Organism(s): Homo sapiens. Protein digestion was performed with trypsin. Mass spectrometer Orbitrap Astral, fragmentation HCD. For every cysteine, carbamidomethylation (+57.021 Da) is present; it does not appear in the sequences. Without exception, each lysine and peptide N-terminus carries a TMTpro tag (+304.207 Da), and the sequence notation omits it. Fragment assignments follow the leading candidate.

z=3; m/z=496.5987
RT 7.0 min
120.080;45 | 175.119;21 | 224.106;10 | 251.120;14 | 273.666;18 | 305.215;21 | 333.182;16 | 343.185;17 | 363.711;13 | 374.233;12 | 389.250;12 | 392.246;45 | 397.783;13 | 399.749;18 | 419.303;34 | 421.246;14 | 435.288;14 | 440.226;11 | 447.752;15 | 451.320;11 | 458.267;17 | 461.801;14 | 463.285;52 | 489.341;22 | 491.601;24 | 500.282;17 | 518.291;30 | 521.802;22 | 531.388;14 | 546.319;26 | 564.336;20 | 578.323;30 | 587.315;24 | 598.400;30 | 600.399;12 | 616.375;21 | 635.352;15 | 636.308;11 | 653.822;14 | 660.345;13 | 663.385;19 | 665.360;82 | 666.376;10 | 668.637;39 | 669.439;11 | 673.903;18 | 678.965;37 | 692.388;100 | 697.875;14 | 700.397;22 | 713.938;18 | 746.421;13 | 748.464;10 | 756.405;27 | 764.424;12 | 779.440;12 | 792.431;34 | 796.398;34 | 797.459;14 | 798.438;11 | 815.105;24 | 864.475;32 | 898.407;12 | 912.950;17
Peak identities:
175.119  y1+ +R
389.250  y3+ +LT
518.291  y4+ +E
665.360  y5+ +F
333.182  y5++
796.398  y6+ +M
392.246  b1+ +S
463.285  b2+ +A
564.336  b3+ +T
692.388  b4+ +Q
500.282  y4-H2O+
546.319  b3-H2O+
435.288  a2+
120.080  immonium F
305.215  intact tag
Proposed peptides:
1. SATQMFELTR 99%
Theoretical neutral mass: 1486.7775 Da | Mass error: -2.1 ppm | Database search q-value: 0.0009 | Residues whose order the peaks leave open: L8-T9